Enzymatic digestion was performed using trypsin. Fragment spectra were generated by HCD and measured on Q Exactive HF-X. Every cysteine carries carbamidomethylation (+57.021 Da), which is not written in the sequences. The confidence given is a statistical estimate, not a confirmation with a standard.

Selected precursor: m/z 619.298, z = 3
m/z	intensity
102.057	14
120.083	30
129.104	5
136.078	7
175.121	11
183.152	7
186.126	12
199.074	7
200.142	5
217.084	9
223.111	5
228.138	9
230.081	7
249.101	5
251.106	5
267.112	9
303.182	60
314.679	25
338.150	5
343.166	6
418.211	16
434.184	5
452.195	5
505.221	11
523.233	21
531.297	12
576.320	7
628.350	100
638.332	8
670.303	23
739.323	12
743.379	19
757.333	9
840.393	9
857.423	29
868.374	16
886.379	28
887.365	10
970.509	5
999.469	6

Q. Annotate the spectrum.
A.
ion	m/z
a1	102.06
immonium F	120.08
y1	175.12
int SE-H2O	199.07
int LN-CO	200.14
int SE	217.08
int LN	228.14
int ND	230.08
b2-H2O	249.10
b2	267.11
y2	303.18
y5 2+	314.68
b3	338.15
int LND	343.17
y3	418.21
b4-H2O	434.18
b4	452.20
b5-H2O	505.22
b5	523.23
y4	531.30
y5	628.35
b6	670.30
b7-H2O	739.32
y6	743.38
b7	757.33
y7-NH3	840.39
y7	857.42
b8-H2O	868.37
b8	886.38
y8	970.51
b9	999.47

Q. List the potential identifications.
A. {"EHANAFSELNDPIDQR": "99%"}

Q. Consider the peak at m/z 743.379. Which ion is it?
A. The ion observed at m/z 743.379 is y6. It represents the last 6 residues (DPIDQR), charge 1+.

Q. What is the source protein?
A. Lysine--tRNA ligase (lysS, A0A291BXU3, Brochothrix thermosphacta), residues 422 to 437.

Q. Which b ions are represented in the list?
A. b2, b3, b4, b5, b6, b7, b8 and b9.

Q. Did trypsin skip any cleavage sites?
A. No.